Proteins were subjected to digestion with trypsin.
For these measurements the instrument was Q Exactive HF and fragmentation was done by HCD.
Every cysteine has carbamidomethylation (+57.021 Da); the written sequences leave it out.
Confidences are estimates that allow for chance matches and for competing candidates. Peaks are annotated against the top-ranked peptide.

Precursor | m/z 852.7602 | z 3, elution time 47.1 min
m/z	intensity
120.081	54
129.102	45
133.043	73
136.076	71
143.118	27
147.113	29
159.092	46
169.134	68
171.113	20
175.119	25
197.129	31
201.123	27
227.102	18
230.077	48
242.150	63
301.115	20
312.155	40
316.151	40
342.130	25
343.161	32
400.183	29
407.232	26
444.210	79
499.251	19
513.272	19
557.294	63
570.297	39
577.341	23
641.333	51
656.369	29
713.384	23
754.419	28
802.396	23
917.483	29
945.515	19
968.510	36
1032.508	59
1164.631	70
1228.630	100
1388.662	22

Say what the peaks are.
1228.63 y10, 444.21 b4, 133.04 imm. C(cam), 136.08 imm. Y, 1164.63 y10-CH4SO, 169.13 int PV-CO, 557.29 b5, 242.15 int IQ, 1032.51 y8, 641.33 y5, 230.08 int ND, 129.10 y1-H2O, 312.16 int PVD, 316.15 b3, 570.30 y4, 968.51 y8-CH4SO, 343.16 int IND, 197.13 int PV, 147.11 y1, 656.37 b6, 400.18 int GIND, 917.48 y7, 754.42 y6, 143.12 int GI-CO, 407.23 y3, 713.38 b7, 1388.66 y11, 171.11 int GI

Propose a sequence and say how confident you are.
1. SDIQIVGINDLCPVDYLAYM[+15.9949]LK (confidence 0.99)

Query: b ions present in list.
b3, b4, b5, b6 and b7.

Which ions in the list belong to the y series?
y1, y3, y4, y5, y6, y7, y8, y10 and y11.

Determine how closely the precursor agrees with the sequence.
Calculation gives m/z 852.7623, hence an error of -2.5 ppm.